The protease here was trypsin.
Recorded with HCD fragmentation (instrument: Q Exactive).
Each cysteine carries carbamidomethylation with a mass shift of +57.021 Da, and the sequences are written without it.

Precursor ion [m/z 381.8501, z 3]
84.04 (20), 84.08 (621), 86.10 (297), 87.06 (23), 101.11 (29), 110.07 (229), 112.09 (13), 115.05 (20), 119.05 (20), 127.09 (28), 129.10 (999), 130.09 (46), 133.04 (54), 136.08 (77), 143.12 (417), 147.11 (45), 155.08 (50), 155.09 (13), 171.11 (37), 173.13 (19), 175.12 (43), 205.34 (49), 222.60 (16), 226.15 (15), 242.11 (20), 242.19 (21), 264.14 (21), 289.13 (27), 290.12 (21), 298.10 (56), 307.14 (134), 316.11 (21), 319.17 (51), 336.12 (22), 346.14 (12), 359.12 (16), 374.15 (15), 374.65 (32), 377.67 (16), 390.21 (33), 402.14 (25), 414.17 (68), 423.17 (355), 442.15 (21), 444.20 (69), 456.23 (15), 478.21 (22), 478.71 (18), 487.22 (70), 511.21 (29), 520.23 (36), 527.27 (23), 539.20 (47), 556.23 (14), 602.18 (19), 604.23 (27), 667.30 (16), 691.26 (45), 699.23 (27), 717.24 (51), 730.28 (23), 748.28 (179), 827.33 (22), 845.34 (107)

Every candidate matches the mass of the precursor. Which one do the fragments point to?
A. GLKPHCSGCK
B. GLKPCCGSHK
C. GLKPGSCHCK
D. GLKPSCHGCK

C; GLKPGSCHCK.

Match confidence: 99%
Interpreted peaks:
- 84.08: imm K-NH3
- 86.10: imm L/I
- 101.11: imm K
- 110.07: imm H
- 127.09: PG-CO internal
- 129.10: y1-H2O
- 130.09: y1-NH3
- 133.04: imm C(cam)
- 143.12: a2
- 147.11: y1
- 155.08: PG internal
- 171.11: b2
- 222.60: y3^2+
- 226.15: KP internal
- 242.11: PGS internal
- 242.19: LK internal
- 289.13: y2-H2O
- 290.12: y2-NH3
- 298.10: CH internal
- 307.14: y2
- 346.14: y5^2+
- 374.65: y6^2+
- 402.14: PGSC internal
- 414.17: y7-H2O^2+
- 423.17: y7^2+
- 442.15: GSCH internal
- 444.20: y3
- 478.21: y8-H2O^2+
- 478.71: y8-NH3^2+
- 487.22: y8^2+
- 539.20: PGSCH internal
- 604.23: y4
- 691.26: y5
- 699.23: PGSCHC internal
- 730.28: y6-H2O
- 748.28: y6
- 827.33: y7-H2O
- 845.34: y7